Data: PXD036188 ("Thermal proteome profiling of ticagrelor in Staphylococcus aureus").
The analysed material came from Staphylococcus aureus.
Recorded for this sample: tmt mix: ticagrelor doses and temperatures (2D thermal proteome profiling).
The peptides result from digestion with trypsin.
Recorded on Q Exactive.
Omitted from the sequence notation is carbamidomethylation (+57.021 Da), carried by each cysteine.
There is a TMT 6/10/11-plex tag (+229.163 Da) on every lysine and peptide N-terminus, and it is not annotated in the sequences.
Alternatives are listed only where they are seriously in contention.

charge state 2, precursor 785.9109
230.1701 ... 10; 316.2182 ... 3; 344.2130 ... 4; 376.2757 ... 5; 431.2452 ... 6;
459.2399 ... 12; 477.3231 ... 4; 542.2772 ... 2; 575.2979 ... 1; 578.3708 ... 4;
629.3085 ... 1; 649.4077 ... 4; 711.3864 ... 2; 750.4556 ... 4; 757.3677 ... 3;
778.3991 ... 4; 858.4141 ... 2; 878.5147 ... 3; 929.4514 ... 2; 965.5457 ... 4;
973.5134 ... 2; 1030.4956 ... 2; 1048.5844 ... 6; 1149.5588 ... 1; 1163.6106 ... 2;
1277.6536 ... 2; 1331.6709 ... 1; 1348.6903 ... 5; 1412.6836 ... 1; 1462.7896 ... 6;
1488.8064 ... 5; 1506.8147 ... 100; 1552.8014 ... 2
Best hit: NDM[+15.9949]SQTATTK
Estimated confidence: near certain
Chemical formula: C58[13C]8H113N15[15N]2O24S; Precursor mass error: -0.1 ppm; Explained intensity: 39%; Measured neutral mass: 1569.807 Da; Order taken from the database: none
Labelled peaks:
230.1701 ... 10 (cleaved tag); 316.2182 ... 3 (a1); 344.2130 ... 4 (b1); 376.2757 ... 5 (y1); 431.2452 ... 6 (a2);
459.2399 ... 12 (b2); 477.3231 ... 4 (y2); 542.2772 ... 2 (b3-64); 575.2979 ... 1 (?); 578.3708 ... 4 (y3);
629.3085 ... 1 (b4-64); 649.4077 ... 4 (y4); 711.3864 ... 2 (?); 750.4556 ... 4 (y5); 757.3677 ... 3 (b5-64);
778.3991 ... 4 (?); 858.4141 ... 2 (b6-64); 878.5147 ... 3 (y6); 929.4514 ... 2 (b7-64); 965.5457 ... 4 (y7);
973.5134 ... 2 (?); 1030.4956 ... 2 (b8-64); 1048.5844 ... 6 (y8-64); 1149.5588 ... 1 (?); 1163.6106 ... 2 (y9-64);
1277.6536 ... 2 (?); 1331.6709 ... 1 (?); 1348.6903 ... 5 (?); 1412.6836 ... 1 (?); 1462.7896 ... 6 (?);
1488.8064 ... 5 (?); 1506.8147 ... 100 (?); 1552.8014 ... 2 (?)